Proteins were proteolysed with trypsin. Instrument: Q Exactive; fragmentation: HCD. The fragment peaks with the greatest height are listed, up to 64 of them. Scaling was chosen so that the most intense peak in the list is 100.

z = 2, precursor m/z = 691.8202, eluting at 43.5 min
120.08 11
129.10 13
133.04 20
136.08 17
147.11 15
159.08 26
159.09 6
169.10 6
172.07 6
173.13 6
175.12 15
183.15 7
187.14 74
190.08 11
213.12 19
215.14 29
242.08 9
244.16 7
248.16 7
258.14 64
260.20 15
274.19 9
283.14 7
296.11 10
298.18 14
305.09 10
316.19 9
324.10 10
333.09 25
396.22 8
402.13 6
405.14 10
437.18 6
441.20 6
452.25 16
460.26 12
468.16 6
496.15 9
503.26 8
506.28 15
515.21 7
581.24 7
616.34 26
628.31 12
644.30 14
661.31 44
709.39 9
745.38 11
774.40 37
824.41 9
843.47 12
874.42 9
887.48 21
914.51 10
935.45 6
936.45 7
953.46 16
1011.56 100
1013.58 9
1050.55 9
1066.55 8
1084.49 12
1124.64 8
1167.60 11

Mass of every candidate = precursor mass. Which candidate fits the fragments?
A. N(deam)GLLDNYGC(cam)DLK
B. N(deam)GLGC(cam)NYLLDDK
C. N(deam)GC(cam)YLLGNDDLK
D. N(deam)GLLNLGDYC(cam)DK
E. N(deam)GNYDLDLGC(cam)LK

(C)
A count of matched b and y ions gives 2 for A, 1 for B, 8 for C, 1 for D and 2 for E.

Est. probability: 98%
Peak identities: 129.10 -> y1-H2O, 133.04 -> immonium C(cam), 136.08 -> immonium Y, 147.11 -> y1, 260.20 -> y2, 305.09 -> a3, 333.09 -> b3, 402.13 -> internal-GNDD, 437.18 -> internal-C(cam)YL, 468.16 -> a4, 496.15 -> b4, 661.31 -> y6, 774.40 -> y7, 887.48 -> y8, 1050.55 -> y9